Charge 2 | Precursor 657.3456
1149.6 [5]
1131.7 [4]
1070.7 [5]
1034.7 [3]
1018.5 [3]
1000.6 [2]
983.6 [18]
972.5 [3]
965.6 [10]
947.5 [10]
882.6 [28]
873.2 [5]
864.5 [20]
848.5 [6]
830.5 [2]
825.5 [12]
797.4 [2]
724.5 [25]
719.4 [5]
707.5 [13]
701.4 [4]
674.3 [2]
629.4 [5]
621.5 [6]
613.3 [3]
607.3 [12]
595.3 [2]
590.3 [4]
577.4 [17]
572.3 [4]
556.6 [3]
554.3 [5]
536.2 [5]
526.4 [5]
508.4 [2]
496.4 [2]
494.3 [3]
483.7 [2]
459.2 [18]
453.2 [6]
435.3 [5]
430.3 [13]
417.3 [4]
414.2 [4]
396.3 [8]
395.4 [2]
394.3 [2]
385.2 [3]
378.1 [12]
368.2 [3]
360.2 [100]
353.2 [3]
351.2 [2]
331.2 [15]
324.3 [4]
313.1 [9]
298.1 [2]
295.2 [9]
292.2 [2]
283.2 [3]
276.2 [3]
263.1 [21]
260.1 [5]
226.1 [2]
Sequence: EGGSTGTFFVALK - 99%
Modifications: none; Chemical formula: C60H92N14O19; Calculated monoisotopic mass: 1312.6663 Da; Error: +7.9 ppm; Backbone bonds with an ion: 8 of 12; Measured neutral mass: 1312.677 Da
Ion assignments: 882.6 -> y8 | 724.5 -> y6 | 864.5 -> y8-H2O | 983.6 -> y9 | 577.4 -> y5 | 331.2 -> b4 or y3 | 707.5 -> y6-NH3 | 430.3 -> y4 | 825.5 -> y7 | 965.6 -> y9-H2O or b10-H2O | 313.1 -> b4-H2O | 1149.6 -> b12-H2O | 719.4 -> b8-H2O | 260.1 -> y2 | 1070.7 -> y10 | 414.2 -> b5-H2O | 572.3 -> b7-H2O | 590.3 -> b7 | 226.1 -> b3-H2O

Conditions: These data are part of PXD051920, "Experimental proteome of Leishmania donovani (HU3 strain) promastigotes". This sample is of Leishmania donovani origin. The protease used was trypsin. The measurements were made on LTQ Orbitrap Velos. MS2 resolution: low (0.5 m/z tolerance).